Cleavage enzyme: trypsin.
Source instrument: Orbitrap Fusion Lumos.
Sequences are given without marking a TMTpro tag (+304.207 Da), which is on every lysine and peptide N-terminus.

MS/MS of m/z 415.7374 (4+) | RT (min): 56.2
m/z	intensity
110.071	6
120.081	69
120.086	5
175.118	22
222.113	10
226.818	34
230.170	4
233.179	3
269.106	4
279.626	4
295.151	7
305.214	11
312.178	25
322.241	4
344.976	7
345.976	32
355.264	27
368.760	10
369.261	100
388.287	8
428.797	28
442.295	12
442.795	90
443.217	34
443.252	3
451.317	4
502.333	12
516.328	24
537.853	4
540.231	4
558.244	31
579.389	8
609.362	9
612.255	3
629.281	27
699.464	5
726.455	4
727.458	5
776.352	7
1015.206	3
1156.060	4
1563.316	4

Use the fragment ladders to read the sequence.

With m/z 415.7374 and charge 4+, the precursor has a neutral mass of 1658.920 Da.

The y-ion series, read from the C-terminus, with a start of 19.018 (water plus a proton):
y1 175.118: +156.100 = R
y2 312.178: +137.060 = H
y3 443.217: +131.039 = M
y4 558.244: +115.027 = D
y5 629.281: +71.037 = A
y6 776.352: +147.071 = F
Taking the last y ion from MH+ leaves 883.58 = a gap, perhaps F + K(+304.21), after taking off the terminal +304.21

So far the sequence reads <883.58>FADMHR, with masses in place of the unread parts.

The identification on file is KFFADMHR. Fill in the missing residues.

(+304.21)-K(+304.21)F accounts for the 883.58 gap (calc. 883.578).
Calculated mass 1658.921 Da; observed 1658.920 Da.

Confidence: confident
Matched peaks: 110.07 is imm(H), 120.08 is imm(F), 175.12 is y1, 222.11 is y3++, 269.11 is MH internal, 279.63 is y4++, 295.15 is y2-NH3, 305.21 is cleaved tag, 312.18 is y2, 369.26 is b1++, 442.80 is b2++, 443.22 is y3, 516.33 is b3++, 540.23 is y4-H2O, 558.24 is y4, 609.36 is b5++, 612.26 is y5-NH3, 629.28 is y5, 776.35 is y6